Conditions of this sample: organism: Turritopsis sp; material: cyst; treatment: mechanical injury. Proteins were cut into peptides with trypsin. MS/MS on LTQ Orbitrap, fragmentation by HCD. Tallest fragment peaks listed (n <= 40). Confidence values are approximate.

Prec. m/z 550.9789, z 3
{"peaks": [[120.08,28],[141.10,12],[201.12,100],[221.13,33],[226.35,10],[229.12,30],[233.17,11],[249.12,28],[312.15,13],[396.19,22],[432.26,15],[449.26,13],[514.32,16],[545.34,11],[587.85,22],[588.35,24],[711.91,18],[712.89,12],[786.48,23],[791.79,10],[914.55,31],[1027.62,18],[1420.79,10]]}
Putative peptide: DITFFIQQLLKER
Certainty: 0.99
Other possibilities: none
Precursor error: +0.5 ppm; Backbone bonds with an ion: 7 of 12; Observed mass: 1649.915 Da; Order not shown by the fragments: D1-I2, T3-F4, Q8-L9, K11-R13
Ions assigned:
432.26 → y3
545.34 → y4
786.48 → y6
914.55 → y7
1027.62 → y8
514.32 → y8++
587.85 → y9++
711.91 → y11++
229.12 → b2
449.26 → y7-NH3++
312.15 → b3-H2O
201.12 → a2
221.13 → internal TF-CO
249.12 → internal TF
396.19 → internal TFF
120.08 → imm(F)
588.35 → y9++ M+1